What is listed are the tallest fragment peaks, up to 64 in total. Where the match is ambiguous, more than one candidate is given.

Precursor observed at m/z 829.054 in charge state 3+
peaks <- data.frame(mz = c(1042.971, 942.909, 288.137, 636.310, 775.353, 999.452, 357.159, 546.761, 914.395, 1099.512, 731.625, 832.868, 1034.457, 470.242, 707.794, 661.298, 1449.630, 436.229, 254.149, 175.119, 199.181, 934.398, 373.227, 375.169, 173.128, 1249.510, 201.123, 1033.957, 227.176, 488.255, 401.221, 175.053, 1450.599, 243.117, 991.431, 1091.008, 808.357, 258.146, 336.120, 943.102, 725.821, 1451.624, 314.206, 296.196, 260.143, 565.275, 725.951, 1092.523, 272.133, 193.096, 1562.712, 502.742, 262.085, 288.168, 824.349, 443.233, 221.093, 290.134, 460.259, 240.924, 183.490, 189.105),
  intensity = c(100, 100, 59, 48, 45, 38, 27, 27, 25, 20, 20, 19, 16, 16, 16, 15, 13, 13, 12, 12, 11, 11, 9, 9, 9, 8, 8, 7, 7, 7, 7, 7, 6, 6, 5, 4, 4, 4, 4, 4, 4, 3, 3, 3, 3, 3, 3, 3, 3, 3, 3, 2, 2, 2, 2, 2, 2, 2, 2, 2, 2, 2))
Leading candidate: ACLISLGYDVENDRQGDAEFNR (high, 99%)
Modified residues: none; Elemental formula: C104H161N31O38S; Bonds covered: 16 of 21; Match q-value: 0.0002
Identified fragments: int(IS-CO) = 173.13, b2 = 175.05, y1 = 175.12, int(GY-CO) = 193.10, int(LI-CO) = 199.18, int(IS) = 201.12, int(GY) = 221.09, int(LI) = 227.18, int(SLG) = 258.15, a3 = 260.14, y2-NH3 = 272.13, b3 = 288.14, int(LIS-H2O) = 296.20, int(LIS) = 314.21, int(GYD) = 336.12, a4 = 373.23, b4 = 401.22, y3 = 436.23, a5 = 460.26, b5-H2O = 470.24, b5 = 488.26, y9^2+ = 546.76, y4 = 565.28, y5 = 636.31, y11^2+ = 661.30, y12^2+ = 725.82, y13^2+ = 775.35, y7 = 808.36, y14-NH3^2+ = 824.35, y14^2+ = 832.87, y15^2+ = 914.40, y16-NH3^2+ = 934.40, y16^2+ = 942.91, y17^2+ = 999.45, y18-H2O^2+ = 1033.96, y18-NH3^2+ = 1034.46, y18^2+ = 1042.97, y19-NH3^2+ = 1091.01, y9 = 1092.52, y19^2+ = 1099.51

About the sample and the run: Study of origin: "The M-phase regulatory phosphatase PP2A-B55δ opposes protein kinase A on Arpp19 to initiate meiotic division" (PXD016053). Source organism: Xenopus laevis. For digestion, trypsin was used. Measurements were performed with Q Exactive Plus as the instrument.